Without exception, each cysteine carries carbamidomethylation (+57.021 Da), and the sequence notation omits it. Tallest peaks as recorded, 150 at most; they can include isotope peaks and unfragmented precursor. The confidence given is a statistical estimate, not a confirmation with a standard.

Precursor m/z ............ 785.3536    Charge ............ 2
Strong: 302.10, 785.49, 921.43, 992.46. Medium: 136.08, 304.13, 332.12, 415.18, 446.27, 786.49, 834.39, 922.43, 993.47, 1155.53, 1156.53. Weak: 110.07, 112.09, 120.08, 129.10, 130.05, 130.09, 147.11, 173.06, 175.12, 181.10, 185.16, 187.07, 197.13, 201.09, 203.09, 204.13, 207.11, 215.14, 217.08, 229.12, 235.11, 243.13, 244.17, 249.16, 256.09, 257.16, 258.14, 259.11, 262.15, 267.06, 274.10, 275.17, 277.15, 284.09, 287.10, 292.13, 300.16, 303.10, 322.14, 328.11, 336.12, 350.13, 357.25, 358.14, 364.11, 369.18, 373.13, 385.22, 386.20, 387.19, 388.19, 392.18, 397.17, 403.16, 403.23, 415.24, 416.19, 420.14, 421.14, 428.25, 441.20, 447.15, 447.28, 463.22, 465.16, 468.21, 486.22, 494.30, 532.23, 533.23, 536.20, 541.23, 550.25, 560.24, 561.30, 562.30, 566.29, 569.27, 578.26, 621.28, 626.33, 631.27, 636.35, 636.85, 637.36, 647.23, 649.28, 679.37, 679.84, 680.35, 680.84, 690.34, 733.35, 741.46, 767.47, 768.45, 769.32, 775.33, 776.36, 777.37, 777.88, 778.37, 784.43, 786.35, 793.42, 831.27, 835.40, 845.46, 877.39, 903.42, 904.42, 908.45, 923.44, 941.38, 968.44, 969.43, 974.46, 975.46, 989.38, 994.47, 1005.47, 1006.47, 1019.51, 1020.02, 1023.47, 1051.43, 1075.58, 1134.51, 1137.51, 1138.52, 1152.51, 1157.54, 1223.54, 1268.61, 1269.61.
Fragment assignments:
112.09,R-NH3 immonium
136.08,Y immonium
173.06,b2
175.12,y1
187.07,int(GE)
197.13,int(TL-H2O)
207.11,int(YA-CO)
215.14,int(TL)
217.08,int(SE)
235.11,int(YA)
243.13,int(EL)
249.16,int(LY-CO)
274.10,a3
277.15,int(LY)
284.09,b3-H2O
300.16,int(GEL)
302.10,b3
303.10,b3 iso1
304.13,int(YAS-H2O)
322.14,int(YAS)
387.19,a4
388.19,a4 iso1
397.17,b4-H2O
415.18,b4
416.19,b4 iso1
446.27,y4
447.28,y4 iso1
463.22,int(GELY)
560.24,b5-H2O
561.30,y5
562.30,y5 iso1
569.27,y11-H2O 2+
621.28,a6
631.27,b6-H2O
649.28,b6
690.34,y6
775.33,b8-H2O
777.37,y7
778.37,y7 iso1
834.39,y8
835.40,y8 iso1
903.42,y9-H2O
904.42,y9-H2O iso1
921.43,y9
922.43,y9 iso1
923.44,y9 iso2
974.46,y10-H2O
975.46,y10-H2O iso1
992.46,y10
993.47,y10 iso1
994.47,y10 iso2
1137.51,y11-H2O
1138.52,y11-H2O iso1
1155.53,y11
1156.53,y11 iso1
1268.61,y12
1269.61,y12 iso1
Likeliest peptide: DGELYASGSEDGTLR (0.99)
Molecular formula: C64H100N18O28 | Error: -1.8 ppm | Explained intensity: 56% | Backbone bonds with an ion: 11 of 14 | From protein: Serine-threonine kinase receptor-associated protein (STRAP, Q9Y3F4) | Position in protein: 276-290 | Residues whose order the peaks leave open: D1-G2, G12-L14

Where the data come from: Sample source (organism): Homo sapiens. Sample details: run type: fraction series; strain: Hep3B; material: cells; health: hepatocellular carcinoma; method: Q Exactive, data-dependent LC-MS/MS; fraction: fraction 14. Precursor fragmentation: HCD.